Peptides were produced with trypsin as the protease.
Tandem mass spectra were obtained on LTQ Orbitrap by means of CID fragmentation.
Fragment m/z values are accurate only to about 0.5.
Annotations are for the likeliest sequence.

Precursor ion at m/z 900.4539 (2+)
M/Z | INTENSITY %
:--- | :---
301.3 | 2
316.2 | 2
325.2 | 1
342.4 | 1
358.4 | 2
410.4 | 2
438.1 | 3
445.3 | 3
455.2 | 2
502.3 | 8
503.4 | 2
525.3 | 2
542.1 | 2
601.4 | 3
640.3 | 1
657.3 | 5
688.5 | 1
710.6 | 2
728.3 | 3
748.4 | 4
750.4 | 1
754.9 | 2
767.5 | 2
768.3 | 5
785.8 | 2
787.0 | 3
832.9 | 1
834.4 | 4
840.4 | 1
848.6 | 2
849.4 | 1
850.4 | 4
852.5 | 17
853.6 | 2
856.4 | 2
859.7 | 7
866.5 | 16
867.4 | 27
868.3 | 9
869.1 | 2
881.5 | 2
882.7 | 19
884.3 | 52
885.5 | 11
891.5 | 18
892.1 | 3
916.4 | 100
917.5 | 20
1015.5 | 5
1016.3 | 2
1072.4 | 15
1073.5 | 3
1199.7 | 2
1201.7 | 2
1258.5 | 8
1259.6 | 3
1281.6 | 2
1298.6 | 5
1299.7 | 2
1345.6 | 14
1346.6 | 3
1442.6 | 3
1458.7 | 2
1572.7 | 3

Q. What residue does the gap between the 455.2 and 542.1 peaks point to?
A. The spacing comes out at 86.9. That corresponds to serine (S), residue mass 87.0.

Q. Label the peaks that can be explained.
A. 445.3 = y5+; 502.3 = y6+; 748.4 = y8+; 916.4 = y10+; 1015.5 = y11+; 1072.4 = y12+; 1258.5 = y14+; 1345.6 = y15+; 1458.7 = y16+; 1572.7 = y17+; 787.0 = y17++; 455.2 = b4+; 542.1 = b5+; 728.3 = b7+; 884.3 = b9+; 1199.7 = b12+; 1298.6 = b13+; 1442.6 = b15+; 438.1 = b4-NH3+; 525.3 = b5-NH3+; 768.3 = b8-NH3+; 866.5 = b9-H2O+; 867.4 = b9-NH3+; 1281.6 = b13-NH3+; 891.5 = parent-H2O++; 503.4 = y6+ M+1; 868.3 = b9-NH3+ M+1; 885.5 = b9+ M+1; 917.5 = y10+ M+1; 1016.3 = y11+ M+1; 1073.5 = y12+ M+1; 1259.6 = y14+ M+1; 1299.7 = b13+ M+1; 1346.6 = y15+ M+1

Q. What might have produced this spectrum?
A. QVNISGEGVPAM(ox)VGSGPGK (almost certain, 99%)

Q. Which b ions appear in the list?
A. b4, b5, b7, b9, b12, b13 and b15.

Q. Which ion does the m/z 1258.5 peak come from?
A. Ion y14+ is the peak at m/z 1258.5: the last 14 residues (GEGVPAMVGSGPGK), charge 1+.